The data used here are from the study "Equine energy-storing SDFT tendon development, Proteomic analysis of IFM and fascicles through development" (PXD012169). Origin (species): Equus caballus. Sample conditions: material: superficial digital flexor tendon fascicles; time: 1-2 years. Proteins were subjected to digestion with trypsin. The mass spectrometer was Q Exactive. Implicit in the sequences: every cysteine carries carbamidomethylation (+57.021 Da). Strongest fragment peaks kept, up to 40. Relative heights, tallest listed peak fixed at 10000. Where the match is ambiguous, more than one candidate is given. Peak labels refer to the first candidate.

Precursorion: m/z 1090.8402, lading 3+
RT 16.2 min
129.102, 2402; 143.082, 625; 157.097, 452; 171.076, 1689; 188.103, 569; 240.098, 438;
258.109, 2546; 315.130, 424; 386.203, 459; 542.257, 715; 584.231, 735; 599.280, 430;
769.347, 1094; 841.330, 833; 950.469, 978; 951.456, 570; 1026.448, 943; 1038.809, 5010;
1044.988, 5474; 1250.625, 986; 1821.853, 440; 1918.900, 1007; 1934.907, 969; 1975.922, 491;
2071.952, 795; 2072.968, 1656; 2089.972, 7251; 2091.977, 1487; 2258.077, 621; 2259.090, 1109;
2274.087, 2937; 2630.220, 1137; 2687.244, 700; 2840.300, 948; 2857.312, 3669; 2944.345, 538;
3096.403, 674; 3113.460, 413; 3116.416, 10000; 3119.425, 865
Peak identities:
- a(2), 129.102
- internal-P(+15.99)G-CO, 143.082
- b(2), 157.097
- internal-P(+15.99)G, 171.076
- internal-P(+15.99)GS-H2O, 240.098
- internal-P(+15.99)GS, 258.109
- internal-QGE, 315.130
- internal-PGSDGK, 542.257
- y(10), 950.469
- y(34)+++, 1038.809
- y(22)++, 1044.988
- y(13), 1250.625
- y(19), 1821.853
- y(20), 1918.900
- y(21), 1975.922
- y(22)-NH3, 2071.952
- y(22)-NH3 M+1, 2072.968
- y(24), 2274.087
- y(28), 2630.220
- y(29), 2687.244
- y(31)-NH3, 2840.300
- y(31), 2857.312
- y(32), 2944.345
- b(35), 3096.403
Best candidate: GVP(+15.99)GSP(+15.99)GGPGSDGKP(+15.99)GPP(+15.99)GSQGESGRP(+15.99)GPP(+15.99)GPSGPR
Assignment confidence: unlikely